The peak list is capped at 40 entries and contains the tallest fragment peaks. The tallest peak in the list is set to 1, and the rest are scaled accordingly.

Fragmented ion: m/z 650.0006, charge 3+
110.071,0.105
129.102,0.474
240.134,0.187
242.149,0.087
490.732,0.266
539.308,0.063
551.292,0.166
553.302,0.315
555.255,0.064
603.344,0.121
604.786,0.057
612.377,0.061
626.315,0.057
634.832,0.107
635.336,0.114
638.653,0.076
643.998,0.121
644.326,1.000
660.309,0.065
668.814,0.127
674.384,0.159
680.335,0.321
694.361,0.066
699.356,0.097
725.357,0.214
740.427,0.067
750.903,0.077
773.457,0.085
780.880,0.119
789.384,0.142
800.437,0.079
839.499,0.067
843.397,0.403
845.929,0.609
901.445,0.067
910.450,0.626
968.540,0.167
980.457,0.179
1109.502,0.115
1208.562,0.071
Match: KELQIQVEHYEFQTR, near certain
Modifications: none; Calculated monoisotopic mass: 1946.9850 Da; Precursor error: -2.6 ppm; Cleavages seen: 11 of 14; Species: Homo sapiens; Measured neutral mass: 1946.980 Da; Order not fixed by the main ion series: F12-R15
Matched peaks:
- immonium H, 110.071
- b2-H2O+, 240.134
- int. LQ, 242.149
- y7++, 490.732
- y4+, 551.292
- b9++, 553.302
- y8++, 555.255
- y9++, 604.786
- b5+, 612.377
- b10-NH3++, 626.315
- b10++, 634.832
- b10++ 13C, 635.336
- p-H2O+++, 643.998
- p-NH3+++, 644.326
- y10-NH3++, 660.309
- y10++, 668.814
- y5+, 680.335
- b11++, 699.356
- y11++, 725.357
- b6+, 740.427
- y12-NH3++, 780.880
- y12++, 789.384
- b7+, 839.499
- y6+, 843.397
- y13++, 845.929
- y14-H2O++, 901.445
- y14++, 910.450
- b8+, 968.540
- y7+, 980.457
- y8+, 1109.502
- y9+, 1208.562

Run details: Sample origin: Homo sapiens. Enzyme used for proteolysis: trypsin. MS/MS fragmentation: HCD.